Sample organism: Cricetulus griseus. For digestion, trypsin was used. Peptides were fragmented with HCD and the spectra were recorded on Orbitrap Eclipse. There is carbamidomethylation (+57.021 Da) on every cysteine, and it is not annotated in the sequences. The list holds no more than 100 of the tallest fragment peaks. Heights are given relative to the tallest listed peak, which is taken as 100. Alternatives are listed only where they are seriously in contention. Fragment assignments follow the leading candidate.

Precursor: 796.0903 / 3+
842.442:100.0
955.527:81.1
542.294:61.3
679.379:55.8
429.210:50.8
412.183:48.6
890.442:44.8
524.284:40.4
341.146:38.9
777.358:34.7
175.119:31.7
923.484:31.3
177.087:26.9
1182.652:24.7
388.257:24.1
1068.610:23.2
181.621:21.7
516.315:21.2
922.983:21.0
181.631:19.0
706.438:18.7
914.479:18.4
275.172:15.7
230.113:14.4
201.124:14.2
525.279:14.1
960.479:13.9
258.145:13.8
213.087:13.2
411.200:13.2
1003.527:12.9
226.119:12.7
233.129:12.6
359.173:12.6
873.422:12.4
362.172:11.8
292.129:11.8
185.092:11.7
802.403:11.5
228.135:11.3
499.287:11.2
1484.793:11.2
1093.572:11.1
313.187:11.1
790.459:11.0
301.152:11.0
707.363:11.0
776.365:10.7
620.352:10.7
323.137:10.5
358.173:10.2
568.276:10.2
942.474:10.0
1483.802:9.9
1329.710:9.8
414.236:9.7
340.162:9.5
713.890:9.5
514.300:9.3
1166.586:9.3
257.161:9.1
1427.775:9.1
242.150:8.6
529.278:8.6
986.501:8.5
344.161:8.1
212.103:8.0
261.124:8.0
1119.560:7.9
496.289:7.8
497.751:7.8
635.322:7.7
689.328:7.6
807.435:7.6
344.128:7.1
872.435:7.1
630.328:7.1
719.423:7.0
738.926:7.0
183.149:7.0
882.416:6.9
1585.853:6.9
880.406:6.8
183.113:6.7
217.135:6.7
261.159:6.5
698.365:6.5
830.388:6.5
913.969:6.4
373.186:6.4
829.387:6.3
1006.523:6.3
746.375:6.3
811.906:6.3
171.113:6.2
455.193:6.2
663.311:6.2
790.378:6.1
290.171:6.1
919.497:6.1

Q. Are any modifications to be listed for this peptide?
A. The answer is no.

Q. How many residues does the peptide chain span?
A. The peptide is 20 residues long.

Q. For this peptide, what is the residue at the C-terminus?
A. Lysine, i.e. K.

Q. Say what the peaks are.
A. 212.103 (b2-H2O); 213.087 (b2-NH3); 228.135 (internal-NL); 230.113 (b2); 233.129 (internal-PY-CO); 242.150 (internal-QL); 257.161 (y2-H2O); 258.145 (y2-NH3); 261.124 (internal-PY); 275.172 (y2); 292.129 (internal-YQ); 301.152 (internal-TQA); 313.187 (internal-QAI); 340.162 (b3-H2O); 341.146 (b3-NH3); 344.161 (internal-PYT-H2O); 358.173 (b3); 359.173 (internal-PFN); 362.172 (internal-PYT); 388.257 (y3); 411.200 (b4-H2O); 412.183 (b4-NH3); 414.236 (internal-TQAI); 429.210 (b4); 455.193 (internal-YYQ); 499.287 (y4-NH3); 514.300 (a5); 516.315 (y4); 524.284 (b5-H2O); 542.294 (b5); 568.276 (internal-LYYQ); 663.311 (internal-PYTGPF); 679.379 (y5); 713.890 (y11²⁺); 842.442 (y6); 914.479 (y15-NH3²⁺); 922.983 (y15²⁺); 923.484 (y15²⁺ 13C); 942.474 (b9-H2O); 955.527 (y7); 960.479 (b9); 1006.523 (y17-NH3²⁺); 1068.610 (y8); 1182.652 (y9); 1483.802 (y12); 1484.793 (y12 13C)

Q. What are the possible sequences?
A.
* QTQAIPYTGPFNLLYYQLQK	confident

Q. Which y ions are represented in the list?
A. y2, y3, y4, y5, y6, y7, y8, y9, y11, y12 and y15.

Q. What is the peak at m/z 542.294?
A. The ion observed at m/z 542.294 is b5. It represents the first 5 residues (QTQAI), charge 1+.